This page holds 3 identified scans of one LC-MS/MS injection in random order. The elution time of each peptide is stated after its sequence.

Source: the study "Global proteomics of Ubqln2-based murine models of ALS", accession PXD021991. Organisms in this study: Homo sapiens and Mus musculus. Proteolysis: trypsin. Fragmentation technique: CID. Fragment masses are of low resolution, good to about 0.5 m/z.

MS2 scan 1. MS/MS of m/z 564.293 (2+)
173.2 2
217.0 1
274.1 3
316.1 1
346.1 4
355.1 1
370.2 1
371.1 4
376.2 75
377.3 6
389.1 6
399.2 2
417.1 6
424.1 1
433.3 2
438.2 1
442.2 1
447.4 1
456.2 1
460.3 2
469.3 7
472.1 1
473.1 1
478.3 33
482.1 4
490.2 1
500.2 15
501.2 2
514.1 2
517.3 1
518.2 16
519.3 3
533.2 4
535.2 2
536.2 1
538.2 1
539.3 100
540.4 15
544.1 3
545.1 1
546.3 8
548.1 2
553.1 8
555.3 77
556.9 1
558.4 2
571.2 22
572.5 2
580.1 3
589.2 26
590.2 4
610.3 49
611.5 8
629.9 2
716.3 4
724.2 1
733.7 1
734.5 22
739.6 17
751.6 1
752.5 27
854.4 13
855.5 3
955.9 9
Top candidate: TATDEAYK[TMT6plex]
Posterior probability: 0.99
Annotated peaks:
274.1,b3
371.1,b4-H2O
376.2,y1
377.3,y1 iso1
389.1,b4
469.3,y6-H2O++
478.3,y6++
500.2,b5-H2O
501.2,b5-H2O iso1
518.2,b5
519.3,b5 iso1
539.3,y2
540.4,y2 iso1
555.3,prec-H2O++
571.2,b6-H2O
589.2,b6
590.2,b6 iso1
610.3,y3
611.5,y3 iso1
854.4,y5
855.5,y5 iso1
RT (min): 10.9

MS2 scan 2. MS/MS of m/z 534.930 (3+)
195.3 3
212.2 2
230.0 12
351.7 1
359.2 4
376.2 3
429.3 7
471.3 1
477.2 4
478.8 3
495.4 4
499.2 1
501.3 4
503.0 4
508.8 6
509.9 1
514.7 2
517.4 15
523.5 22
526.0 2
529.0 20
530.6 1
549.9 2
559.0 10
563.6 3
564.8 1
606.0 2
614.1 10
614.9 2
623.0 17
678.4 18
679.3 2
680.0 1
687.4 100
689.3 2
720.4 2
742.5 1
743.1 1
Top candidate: TQEQC[Carbamidomethyl]VHNETK[TMT6plex]
Posterior probability: 0.99
Annotated peaks:
230.0,b2
359.2,b3
376.2,y1
429.3,y5++
477.2,y2
478.8,y6++
529.0,prec-H2O+++
559.0,y7++
563.6,b9++
614.1,b10++ or y8-H2O++
623.0,y8++
678.4,y9-H2O++
687.4,y9++
720.4,y4
RT (min): 5.9

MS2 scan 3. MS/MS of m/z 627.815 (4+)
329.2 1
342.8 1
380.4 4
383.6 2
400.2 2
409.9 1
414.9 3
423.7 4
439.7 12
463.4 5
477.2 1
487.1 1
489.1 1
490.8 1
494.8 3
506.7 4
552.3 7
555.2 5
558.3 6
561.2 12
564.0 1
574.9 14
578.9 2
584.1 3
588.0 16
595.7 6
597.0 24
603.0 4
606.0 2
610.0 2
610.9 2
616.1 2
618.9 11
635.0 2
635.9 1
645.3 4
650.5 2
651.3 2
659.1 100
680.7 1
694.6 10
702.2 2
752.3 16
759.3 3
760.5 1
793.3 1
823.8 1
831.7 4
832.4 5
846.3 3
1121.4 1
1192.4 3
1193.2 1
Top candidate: [TMT6plex]-VASASGGSC[Carbamidomethyl]DAPAPAPFNHRPGR
Posterior probability: 0.99
Annotated peaks:
400.2,b2
439.7,y12+++
463.4,y13+++
555.2,y15+++
558.3,b4
561.2,b10++
574.9,y10++
584.1,y16+++
597.0,b11++
603.0,y17+++
659.1,y12++
694.6,y13++
752.3,y14++
759.3,b7
760.5,b7 iso1
831.7,y15++
846.3,b8
1192.4,b11
1193.2,b11 iso1
RT (min): 51.9